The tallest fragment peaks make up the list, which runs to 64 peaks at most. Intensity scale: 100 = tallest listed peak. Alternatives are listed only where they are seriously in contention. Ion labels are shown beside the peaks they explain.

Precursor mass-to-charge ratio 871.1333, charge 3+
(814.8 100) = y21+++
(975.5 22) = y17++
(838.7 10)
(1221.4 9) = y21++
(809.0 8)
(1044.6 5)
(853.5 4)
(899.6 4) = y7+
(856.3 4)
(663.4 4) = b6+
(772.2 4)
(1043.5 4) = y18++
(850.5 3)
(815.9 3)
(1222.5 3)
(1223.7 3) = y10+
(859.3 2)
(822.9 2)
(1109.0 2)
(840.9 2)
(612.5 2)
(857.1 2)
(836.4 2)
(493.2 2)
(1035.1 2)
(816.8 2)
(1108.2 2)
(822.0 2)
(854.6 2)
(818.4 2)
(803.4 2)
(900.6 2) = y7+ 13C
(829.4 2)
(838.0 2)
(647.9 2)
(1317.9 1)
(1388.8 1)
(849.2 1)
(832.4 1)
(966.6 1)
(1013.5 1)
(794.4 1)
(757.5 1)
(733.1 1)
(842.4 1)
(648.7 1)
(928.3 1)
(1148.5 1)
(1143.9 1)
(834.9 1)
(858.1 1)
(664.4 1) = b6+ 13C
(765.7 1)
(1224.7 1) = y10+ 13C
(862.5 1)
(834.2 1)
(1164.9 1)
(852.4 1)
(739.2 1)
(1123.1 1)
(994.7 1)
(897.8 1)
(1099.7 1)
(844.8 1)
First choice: VAPEEHPTLLTEAPLNPK[Carbamidomethyl]ANREK
How sure: 25%
Competing matches: VAPEEHPTLLTEAPLNPKANRE[Carbamidomethyl]K, 10%
Positional isomers that this scan does not fully resolve.

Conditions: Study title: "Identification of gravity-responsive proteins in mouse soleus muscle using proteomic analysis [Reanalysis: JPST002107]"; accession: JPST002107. The sample was sourced from Mus musculus. Soleus muscle proteins, apparently split into soluble and insoluble fractions, tryptic digestion, LC-MS/MS data-dependent acquisition on LTQ Orbitrap Elite; Mascot search against UniProt, 1% FDR; label-free quantification in Progenesis. Sample details: strain: C57BL/6J; material: soleus muscle; treatment: hypergravity. Enzyme used for proteolysis: trypsin. Source instrument: LTQ Orbitrap Elite. Fragments were measured at unit resolution, so match them within 0.5 m/z.